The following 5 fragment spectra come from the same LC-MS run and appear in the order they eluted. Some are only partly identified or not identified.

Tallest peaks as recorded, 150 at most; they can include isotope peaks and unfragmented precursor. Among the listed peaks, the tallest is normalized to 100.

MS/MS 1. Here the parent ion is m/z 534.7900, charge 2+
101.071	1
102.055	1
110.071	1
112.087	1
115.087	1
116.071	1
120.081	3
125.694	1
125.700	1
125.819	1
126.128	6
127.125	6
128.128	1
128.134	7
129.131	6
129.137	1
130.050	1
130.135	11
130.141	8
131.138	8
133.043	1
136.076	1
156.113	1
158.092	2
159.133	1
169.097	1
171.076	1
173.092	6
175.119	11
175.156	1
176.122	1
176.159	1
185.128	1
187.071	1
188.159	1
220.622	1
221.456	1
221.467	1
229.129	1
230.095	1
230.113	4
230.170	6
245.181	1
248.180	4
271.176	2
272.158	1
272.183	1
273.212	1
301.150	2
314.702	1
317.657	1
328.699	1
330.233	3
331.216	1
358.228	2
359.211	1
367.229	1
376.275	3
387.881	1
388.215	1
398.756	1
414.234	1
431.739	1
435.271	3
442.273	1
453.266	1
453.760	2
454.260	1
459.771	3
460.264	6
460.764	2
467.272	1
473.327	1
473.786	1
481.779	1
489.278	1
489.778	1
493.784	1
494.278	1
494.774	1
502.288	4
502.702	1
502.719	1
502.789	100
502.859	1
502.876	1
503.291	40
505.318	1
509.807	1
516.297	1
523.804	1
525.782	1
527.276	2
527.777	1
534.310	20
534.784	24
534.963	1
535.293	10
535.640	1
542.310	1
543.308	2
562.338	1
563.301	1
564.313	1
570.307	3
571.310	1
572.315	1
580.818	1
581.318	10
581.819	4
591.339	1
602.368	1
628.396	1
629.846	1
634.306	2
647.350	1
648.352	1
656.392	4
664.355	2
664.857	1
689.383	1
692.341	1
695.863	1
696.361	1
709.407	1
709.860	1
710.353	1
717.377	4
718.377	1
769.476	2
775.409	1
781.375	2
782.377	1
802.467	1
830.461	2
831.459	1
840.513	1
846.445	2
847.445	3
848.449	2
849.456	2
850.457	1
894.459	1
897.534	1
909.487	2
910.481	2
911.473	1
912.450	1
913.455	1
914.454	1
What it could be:
1. (tmt)-M(ox)EAGFIR | 40%
Ions assigned: imm(E) 102.055, imm(R-NH3) 112.087, imm(F) 120.081, tag reporter 126.128, tag reporter 127.125, tag reporter 128.128, tag reporter 128.134, tag reporter 129.131, tag reporter 129.137, tag reporter 130.135, tag reporter 130.141, tag reporter 131.138, y1-NH3 158.092, y1 175.119, y1 M+1 176.122, whole tag 230.170, y2-NH3 271.176, y3 435.271, precursor-CH4SO++ 502.789, precursor-CH4SO++ M+1 503.291, precursor-H2O++ 525.782, b4-CH4SO 570.307, b4-CH4SO M+1 571.310, b4 634.306, b5-CH4SO 717.377, b5-CH4SO M+1 718.377, b5 781.375, b5 M+1 782.377, b6-CH4SO 830.461, b6-CH4SO M+1 831.459, b6 894.459

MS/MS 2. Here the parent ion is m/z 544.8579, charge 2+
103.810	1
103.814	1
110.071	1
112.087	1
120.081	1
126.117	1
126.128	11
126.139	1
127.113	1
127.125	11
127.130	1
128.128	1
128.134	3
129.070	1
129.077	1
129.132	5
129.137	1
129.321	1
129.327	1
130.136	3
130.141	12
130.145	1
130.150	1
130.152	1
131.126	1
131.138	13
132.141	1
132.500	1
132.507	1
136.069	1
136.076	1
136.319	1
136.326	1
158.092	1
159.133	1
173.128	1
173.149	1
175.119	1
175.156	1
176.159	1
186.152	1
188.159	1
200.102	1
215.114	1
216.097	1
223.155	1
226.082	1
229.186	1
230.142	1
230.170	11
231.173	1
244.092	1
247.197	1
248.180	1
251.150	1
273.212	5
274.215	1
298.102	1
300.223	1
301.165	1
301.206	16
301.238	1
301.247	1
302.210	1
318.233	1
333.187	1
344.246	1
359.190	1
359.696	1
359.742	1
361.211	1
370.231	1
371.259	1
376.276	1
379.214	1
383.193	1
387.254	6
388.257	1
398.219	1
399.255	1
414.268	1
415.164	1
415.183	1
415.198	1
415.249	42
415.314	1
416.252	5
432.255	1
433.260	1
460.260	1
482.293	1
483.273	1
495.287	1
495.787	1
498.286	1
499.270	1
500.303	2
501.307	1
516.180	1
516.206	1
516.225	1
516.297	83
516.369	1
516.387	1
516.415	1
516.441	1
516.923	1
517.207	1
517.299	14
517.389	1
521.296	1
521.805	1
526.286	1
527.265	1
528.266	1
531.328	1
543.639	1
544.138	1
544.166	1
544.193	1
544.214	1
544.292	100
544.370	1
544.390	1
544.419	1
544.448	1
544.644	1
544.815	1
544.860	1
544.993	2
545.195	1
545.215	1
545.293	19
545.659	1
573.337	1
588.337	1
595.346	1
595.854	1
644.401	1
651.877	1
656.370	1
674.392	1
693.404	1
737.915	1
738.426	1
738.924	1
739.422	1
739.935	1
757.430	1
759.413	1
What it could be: unknown

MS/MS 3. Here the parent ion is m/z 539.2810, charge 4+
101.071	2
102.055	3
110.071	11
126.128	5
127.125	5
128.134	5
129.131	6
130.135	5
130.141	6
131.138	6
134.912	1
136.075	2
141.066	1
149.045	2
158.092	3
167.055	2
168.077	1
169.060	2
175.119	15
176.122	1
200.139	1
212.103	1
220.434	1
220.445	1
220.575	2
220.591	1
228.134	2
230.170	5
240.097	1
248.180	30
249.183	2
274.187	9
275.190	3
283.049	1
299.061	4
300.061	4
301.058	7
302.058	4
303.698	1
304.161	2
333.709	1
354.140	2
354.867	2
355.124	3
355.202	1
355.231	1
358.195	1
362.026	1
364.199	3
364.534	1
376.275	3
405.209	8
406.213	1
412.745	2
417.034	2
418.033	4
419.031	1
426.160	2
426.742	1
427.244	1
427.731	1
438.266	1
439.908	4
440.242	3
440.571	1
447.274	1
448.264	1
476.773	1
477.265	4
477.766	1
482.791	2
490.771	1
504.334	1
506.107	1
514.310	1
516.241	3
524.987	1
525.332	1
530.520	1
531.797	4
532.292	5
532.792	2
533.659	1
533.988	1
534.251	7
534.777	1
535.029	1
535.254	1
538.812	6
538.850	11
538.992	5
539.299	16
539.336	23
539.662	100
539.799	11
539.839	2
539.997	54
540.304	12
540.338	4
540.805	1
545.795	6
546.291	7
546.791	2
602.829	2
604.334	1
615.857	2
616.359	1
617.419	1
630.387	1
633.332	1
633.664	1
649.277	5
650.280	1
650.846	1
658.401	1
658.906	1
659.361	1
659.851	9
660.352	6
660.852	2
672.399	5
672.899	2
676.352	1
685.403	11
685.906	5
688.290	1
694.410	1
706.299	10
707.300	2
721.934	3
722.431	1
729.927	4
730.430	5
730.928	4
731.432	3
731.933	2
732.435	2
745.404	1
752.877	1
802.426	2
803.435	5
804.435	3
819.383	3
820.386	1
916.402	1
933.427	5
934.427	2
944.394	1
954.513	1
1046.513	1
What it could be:
1. (tmt)-QGADAISVHINLGDETER | 99%
Mass error: +1.5 ppm; Order not fixed by the main ion series: Q1-H9
Ions assigned: imm(Q) 101.071, imm(E) 102.055, imm(H) 110.071, tag reporter 126.128, tag reporter 127.125, tag reporter 128.134, tag reporter 129.131, tag reporter 130.135, tag reporter 130.141, tag reporter 131.138, y1-NH3 158.092, y1 175.119, y1 M+1 176.122, whole tag 230.170, y2 304.161, y3 405.209, y3 M+1 406.213, y4-H2O 516.241, y4 534.251, precursor-H2O++++ 534.777, precursor-H2O++++ M+1 535.029, y4 M+1 535.254, b9-H2O++ 545.795, b9-NH3++ 546.291, b9-NH3++ M+1 546.791, b10-NH3++ 602.829, y5 649.277, y5 M+1 650.280, b11-H2O++ 659.361, b11-NH3++ 659.851, b11-NH3++ M+1 660.352, b11-NH3++ M+2 660.852, y6-H2O 688.290, y6 706.299, y6 M+1 707.300, y7 819.383, y7 M+1 820.386, y8-NH3 916.402, y8 933.427, y8 M+1 934.427, b8-NH3 954.513, y9 1046.513

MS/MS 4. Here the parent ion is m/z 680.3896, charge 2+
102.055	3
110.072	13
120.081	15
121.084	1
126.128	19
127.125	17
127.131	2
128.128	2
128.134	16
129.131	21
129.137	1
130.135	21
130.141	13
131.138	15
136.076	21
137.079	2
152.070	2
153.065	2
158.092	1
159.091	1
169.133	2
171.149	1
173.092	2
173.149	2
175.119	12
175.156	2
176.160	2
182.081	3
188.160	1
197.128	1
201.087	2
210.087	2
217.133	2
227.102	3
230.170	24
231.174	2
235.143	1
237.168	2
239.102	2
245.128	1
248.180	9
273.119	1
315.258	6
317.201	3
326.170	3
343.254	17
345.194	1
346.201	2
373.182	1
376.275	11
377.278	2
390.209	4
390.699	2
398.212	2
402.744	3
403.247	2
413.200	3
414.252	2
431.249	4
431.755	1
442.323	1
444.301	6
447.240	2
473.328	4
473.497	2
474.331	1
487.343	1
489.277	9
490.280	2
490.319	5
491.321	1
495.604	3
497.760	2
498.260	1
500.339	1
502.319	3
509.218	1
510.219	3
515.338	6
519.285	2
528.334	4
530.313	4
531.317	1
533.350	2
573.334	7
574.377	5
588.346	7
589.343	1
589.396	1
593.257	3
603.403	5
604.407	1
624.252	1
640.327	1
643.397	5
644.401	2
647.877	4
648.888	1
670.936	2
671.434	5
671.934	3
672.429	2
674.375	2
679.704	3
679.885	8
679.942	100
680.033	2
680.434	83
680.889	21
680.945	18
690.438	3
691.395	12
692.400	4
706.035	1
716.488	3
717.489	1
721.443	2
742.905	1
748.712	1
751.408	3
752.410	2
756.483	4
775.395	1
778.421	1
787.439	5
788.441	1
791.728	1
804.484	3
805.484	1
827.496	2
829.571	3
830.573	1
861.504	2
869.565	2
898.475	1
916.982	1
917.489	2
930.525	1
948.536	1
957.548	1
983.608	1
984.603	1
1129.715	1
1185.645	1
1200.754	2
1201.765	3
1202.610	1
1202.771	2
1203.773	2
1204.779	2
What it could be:
1. (tmt)-LLESDIGIDR | 55%
Ions assigned: imm(E) 102.055, tag reporter 126.128, tag reporter 127.125, tag reporter 127.131, tag reporter 128.128, tag reporter 128.134, tag reporter 129.131, tag reporter 129.137, tag reporter 130.135, tag reporter 130.141, tag reporter 131.138, y1-NH3 158.092, y1 175.119, whole tag 230.170, whole tag M+1 231.174, y2-NH3 273.119, a1 315.258, b1 343.254, y5 573.334, y7 775.395, b5 787.439, b5 M+1 788.441, b7 957.548, b9 1185.645
Looks chimeric with: (tmt)-SNVLLLNK(tmt) (2+, m/z 679.94): y1 376.275, y2 490.319, b3 530.313, y3 603.403, b4 643.397, y4 716.488, b5 756.483, y5 829.571, b6 869.565, b7 983.608

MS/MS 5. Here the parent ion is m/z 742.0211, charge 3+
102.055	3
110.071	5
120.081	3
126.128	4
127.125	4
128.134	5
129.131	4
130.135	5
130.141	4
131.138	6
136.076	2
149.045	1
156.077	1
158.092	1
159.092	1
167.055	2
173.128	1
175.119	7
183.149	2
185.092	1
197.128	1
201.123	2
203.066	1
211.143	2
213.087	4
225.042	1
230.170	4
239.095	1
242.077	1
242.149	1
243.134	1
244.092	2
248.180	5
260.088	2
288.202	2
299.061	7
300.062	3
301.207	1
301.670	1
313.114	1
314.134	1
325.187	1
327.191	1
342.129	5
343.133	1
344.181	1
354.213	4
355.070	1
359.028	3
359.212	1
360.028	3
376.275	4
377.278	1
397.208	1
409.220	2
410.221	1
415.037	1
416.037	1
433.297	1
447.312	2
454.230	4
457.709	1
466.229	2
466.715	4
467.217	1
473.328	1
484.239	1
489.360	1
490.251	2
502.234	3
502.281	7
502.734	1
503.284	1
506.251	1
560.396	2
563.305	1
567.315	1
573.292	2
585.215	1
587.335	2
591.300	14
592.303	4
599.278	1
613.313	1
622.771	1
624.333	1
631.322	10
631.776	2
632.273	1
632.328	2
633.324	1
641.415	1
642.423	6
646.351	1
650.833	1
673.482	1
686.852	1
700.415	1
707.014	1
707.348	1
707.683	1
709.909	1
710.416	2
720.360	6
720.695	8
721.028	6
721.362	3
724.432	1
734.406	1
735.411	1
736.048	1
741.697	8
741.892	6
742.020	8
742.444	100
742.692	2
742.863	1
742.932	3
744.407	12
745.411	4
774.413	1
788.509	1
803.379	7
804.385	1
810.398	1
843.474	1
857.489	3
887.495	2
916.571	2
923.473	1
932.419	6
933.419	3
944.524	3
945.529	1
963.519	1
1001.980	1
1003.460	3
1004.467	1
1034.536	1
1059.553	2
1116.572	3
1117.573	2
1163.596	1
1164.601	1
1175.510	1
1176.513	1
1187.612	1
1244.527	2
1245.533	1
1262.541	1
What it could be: unknown

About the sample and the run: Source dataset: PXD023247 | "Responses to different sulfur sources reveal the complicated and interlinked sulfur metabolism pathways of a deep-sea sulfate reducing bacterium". The sample comes from Oceanidesulfovibrio marinus. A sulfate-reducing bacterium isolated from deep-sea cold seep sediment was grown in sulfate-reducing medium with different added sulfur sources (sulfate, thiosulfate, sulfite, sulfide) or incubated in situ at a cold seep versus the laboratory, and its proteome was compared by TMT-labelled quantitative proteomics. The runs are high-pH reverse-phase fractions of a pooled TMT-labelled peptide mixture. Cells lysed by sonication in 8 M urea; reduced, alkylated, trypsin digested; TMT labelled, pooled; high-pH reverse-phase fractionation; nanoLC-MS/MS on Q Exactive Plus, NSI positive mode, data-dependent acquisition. The sample: run type: fraction series; strain: CS1; material: cells. Cleavage enzyme: trypsin. Spectra were recorded on Q Exactive Plus using HCD fragmentation.